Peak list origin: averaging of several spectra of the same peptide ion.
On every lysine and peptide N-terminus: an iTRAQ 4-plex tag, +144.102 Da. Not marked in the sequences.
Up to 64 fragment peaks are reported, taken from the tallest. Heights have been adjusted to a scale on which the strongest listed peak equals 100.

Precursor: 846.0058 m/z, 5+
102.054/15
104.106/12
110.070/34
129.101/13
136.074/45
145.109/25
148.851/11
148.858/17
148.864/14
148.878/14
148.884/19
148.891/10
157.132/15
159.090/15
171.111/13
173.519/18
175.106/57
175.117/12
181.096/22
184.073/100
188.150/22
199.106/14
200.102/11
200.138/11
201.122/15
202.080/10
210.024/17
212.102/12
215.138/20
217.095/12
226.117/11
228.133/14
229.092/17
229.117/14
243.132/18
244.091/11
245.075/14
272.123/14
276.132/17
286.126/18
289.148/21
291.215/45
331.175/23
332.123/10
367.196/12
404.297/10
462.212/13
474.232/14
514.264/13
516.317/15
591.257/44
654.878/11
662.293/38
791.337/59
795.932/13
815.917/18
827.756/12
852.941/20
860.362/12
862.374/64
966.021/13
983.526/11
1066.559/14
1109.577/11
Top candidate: ADMEAEAPTFQALEDFSAELIDSGHHAS[+79.9663]PEIEKK
Match probability: 85%
Modifications: phosphorylation on S28; Elemental formula: C173[13C]9H282N44[15N]3O64PS; Intensity explained: 35%; Cleavages seen: 8 of 33; Residues whose order the peaks leave open: A1-D2, P8-S28, P29-K33
What each peak is:
102.054/15 E immonium
104.106/12 ?
110.070/34 H immonium
129.101/13 ?
136.074/45 ?
145.109/25 cleaved tag
148.851/11 ?
148.858/17 ?
148.864/14 ?
148.878/14 ?
148.884/19 ?
148.891/10 ?
157.132/15 ?
159.090/15 ?
171.111/13 ?
173.519/18 ?
175.106/57 ?
175.117/12 ?
181.096/22 ?
184.073/100 ?
188.150/22 a1
199.106/14 ?
200.102/11 ?
200.138/11 ?
201.122/15 ?
202.080/10 ?
210.024/17 ?
212.102/12 ?
215.138/20 ?
217.095/12 ?
226.117/11 ?
228.133/14 ?
229.092/17 ?
229.117/14 ?
243.132/18 ?
244.091/11 ?
245.075/14 ?
272.123/14 int AEA
276.132/17 ?
286.126/18 ?
289.148/21 ?
291.215/45 y1
331.175/23 b2
332.123/10 int MEA
367.196/12 ?
404.297/10 ?
462.212/13 b3
474.232/14 int PTFQ
514.264/13 ?
516.317/15 y6++
591.257/44 b4
654.878/11 y9-H3PO4++
662.293/38 b5
791.337/59 b6
795.932/13 ?
815.917/18 ?
827.756/12 ?
852.941/20 ?
860.362/12 ?
862.374/64 b7
966.021/13 ?
983.526/11 ?
1066.559/14 ?
1109.577/11 ?

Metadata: Material from Plasmodium falciparum was analysed. Fragment ions were generated by HCD.